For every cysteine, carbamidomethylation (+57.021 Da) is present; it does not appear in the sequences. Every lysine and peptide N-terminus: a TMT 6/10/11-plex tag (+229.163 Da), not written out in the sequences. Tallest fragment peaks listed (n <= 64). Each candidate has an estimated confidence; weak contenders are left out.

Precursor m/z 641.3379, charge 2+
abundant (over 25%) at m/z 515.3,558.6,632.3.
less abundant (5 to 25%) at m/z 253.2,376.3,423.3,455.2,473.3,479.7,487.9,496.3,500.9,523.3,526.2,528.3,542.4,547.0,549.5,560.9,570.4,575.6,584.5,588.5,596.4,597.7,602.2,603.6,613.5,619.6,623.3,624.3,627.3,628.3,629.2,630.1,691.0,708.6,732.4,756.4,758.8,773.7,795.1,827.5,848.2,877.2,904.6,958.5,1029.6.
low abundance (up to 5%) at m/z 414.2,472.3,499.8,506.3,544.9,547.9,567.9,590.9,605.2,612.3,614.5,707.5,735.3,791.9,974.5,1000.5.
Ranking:
1) GGELGLAMASF: 99%
Chemical formula: C54[13C]4H93N12[15N]O17S
Error: -2.0 ppm
Bonds covered: 5 of 10
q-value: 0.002
Neutral mass: 1280.661 Da
Specificity: one end was not made by the enzyme
Order not fixed by the main ion series: G1-E3, L4-L6, S10-F11
Ion assignments: 253.2 (y(2)), 526.2 (y(5)), 473.3 (b(3)), 756.4 (b(6)), 827.5 (b(7)), 958.5 (b(8)), 1029.6 (b(9)), 632.3 (precursor-H2O²⁺)

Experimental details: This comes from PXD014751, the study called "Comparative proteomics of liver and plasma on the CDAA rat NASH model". The sample was sourced from Rattus norvegicus. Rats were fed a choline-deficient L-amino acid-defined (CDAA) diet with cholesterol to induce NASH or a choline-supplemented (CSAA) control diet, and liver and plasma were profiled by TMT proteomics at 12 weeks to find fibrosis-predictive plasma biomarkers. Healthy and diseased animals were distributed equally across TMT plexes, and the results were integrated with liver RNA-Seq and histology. Sample details: strain: Han Wistar (RjHan:WI); time: 12 weeks on diet; diet: CDAA and CSAA animals mixed in one TMT plex. Cleaved with trypsin. Setup: Orbitrap Fusion Lumos, CID. Fragment tolerance: 0.5 m/z.